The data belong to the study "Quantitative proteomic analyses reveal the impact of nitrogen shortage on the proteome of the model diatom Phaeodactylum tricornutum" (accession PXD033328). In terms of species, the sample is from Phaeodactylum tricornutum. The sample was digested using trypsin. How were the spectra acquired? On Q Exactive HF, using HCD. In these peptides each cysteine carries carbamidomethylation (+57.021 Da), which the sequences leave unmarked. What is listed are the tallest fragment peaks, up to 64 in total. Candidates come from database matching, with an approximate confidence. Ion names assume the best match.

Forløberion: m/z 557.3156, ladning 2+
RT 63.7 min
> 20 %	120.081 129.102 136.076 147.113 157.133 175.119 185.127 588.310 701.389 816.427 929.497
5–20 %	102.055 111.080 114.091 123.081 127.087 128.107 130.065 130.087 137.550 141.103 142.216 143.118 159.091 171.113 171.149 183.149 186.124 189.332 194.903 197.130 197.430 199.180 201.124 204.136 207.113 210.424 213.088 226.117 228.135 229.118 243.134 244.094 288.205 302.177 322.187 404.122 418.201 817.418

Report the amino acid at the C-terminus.
R = arginine.

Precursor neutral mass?
Result 1112.617 Da; calc: (m/z − 1.00728) × 2.

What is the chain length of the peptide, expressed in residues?
Its length is 10 residues.

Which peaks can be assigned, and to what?
internal-LG-CO	143.118
a2	157.133
internal-LG	171.113
y1	175.119
b2	185.127
internal-ID-CO	201.124
internal-ID	229.118
internal-QD	244.094
y3	418.201
y5	588.310
y6	701.389
y7	816.427
y8	929.497

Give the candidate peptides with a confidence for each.
ALIDLGIQDR
Assignment confidence: 99%
Alternatives: -

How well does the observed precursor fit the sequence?
The theoretical value, m/z 557.3168, yields a relative error of -2.1 ppm.

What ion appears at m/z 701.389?
The m/z 701.389 peak is y6, meaning the last 6 residues (LGIQDR), charge 1+.

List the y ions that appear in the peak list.
y1, y3, y5, y6, y7 and y8.